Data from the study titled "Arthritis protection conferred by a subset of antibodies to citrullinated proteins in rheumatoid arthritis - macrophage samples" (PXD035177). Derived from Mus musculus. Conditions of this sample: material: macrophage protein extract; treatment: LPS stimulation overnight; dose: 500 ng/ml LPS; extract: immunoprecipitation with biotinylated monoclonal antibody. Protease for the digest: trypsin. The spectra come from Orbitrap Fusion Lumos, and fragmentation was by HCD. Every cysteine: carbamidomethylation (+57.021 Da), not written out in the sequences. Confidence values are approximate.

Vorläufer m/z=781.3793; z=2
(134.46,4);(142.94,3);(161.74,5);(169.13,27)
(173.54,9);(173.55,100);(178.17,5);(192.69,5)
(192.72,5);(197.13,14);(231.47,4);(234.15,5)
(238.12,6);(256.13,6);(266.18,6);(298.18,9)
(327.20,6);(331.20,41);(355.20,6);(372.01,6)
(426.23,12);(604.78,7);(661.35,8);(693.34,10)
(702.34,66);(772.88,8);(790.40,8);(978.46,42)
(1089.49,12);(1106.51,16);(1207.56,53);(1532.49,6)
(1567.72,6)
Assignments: y2 = 234.15, y3 = 331.20, y6 = 661.35, y7 = 790.40, y9 = 978.46, y10 = 1106.51, y11 = 1207.56, y13 2+ = 702.34, b3 = 256.13, b4 = 355.20, y10-NH3 = 1089.49, y13-H2O 2+ = 693.34, b3-H2O = 238.12, a4 = 327.20, int(PV-CO) = 169.13, int(PV) = 197.13, int(TPV) = 298.18, int(PVTQ) = 426.23
Candidate: GTPVTQGMETTQPSK (99%)
Chemical formula: C64H108N18O25S; Theoretical neutral mass: 1560.7454 Da; Explained intensity: 66%; Backbone bonds with an ion: 9 of 14; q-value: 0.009; Peptide ends: one end was not made by the enzyme